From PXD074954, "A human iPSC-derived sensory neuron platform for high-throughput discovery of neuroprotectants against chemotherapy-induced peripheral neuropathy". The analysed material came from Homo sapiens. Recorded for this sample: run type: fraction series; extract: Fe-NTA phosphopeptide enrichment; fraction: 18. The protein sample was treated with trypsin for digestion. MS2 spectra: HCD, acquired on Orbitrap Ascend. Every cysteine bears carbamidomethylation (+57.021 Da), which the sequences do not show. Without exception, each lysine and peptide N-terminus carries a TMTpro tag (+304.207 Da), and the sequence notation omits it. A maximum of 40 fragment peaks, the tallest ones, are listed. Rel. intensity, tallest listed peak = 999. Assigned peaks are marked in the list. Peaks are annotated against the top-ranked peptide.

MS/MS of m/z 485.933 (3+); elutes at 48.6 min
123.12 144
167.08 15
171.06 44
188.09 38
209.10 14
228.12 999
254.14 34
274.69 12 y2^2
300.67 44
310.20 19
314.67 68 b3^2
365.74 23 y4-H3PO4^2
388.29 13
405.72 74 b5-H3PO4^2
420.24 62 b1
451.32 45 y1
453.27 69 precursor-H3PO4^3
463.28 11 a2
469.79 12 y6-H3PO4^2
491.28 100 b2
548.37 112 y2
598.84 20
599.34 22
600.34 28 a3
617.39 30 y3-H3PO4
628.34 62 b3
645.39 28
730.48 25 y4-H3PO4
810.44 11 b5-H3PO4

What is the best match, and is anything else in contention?
DAHLS(ph)PK, probability 0.99